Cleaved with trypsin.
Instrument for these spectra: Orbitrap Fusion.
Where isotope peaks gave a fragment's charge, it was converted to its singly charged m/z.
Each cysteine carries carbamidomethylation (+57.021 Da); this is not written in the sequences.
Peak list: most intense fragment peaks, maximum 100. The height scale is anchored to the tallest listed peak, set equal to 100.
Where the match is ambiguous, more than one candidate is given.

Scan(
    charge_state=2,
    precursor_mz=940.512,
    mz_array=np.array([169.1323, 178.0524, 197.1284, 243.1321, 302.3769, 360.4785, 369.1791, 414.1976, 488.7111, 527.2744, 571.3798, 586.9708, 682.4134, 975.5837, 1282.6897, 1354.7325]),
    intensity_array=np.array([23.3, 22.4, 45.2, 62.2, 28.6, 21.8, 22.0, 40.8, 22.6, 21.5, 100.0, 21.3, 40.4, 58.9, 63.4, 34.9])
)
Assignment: LEGNLASGYYIQPTLLK (90%)
Modified residues: none
Theoretical neutral mass: 1879.0091 Da
Explained intensity: 62%
Bond coverage: 6 of 16
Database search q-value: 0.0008
Peak identities: 571.3798 [y5], 975.5837 [y8], 1282.6897 [y11], 243.1321 [b2], 414.1976 [b4], 527.2744 [b5], 682.4134 [y6-NH3]